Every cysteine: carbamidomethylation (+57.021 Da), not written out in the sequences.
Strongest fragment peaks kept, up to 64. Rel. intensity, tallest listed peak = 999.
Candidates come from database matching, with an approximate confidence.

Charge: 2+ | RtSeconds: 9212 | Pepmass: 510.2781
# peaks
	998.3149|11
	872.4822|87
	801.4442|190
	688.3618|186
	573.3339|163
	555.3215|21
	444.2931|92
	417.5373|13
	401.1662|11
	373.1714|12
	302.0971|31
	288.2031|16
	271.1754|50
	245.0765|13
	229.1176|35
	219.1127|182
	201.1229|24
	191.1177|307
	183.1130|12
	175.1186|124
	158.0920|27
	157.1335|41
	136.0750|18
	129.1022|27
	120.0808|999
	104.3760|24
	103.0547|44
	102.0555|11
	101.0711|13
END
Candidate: FALDEGVLR 0.99
Chemical formula: C46H74N12O14; Monoisotopic mass: 1018.5447 Da; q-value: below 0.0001; Species: Bordetella bronchiseptica; Measured neutral mass: 1018.542 Da
Ions assigned: y1+ 175.12; y2+ 288.20; y4+ 444.29; y5+ 573.33; y6+ 688.36; y7+ 801.44; y8+ 872.48; b2+ 219.11; y1-NH3+ 158.09; y2-NH3+ 271.18; y5-H2O+ 555.32; a2+ 191.12; int(LD-CO) 201.12; int(LD) 229.12; int(DE) 245.08; int(DEG) 302.10; int(DEGV) 401.17; imm E 102.06; imm F 120.08

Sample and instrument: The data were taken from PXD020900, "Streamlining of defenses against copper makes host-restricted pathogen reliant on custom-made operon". The material is from Bordetella bronchiseptica. Sample details: material: cells; medium: Stainer-Scholte medium. Digested with trypsin. Source instrument: Q Exactive.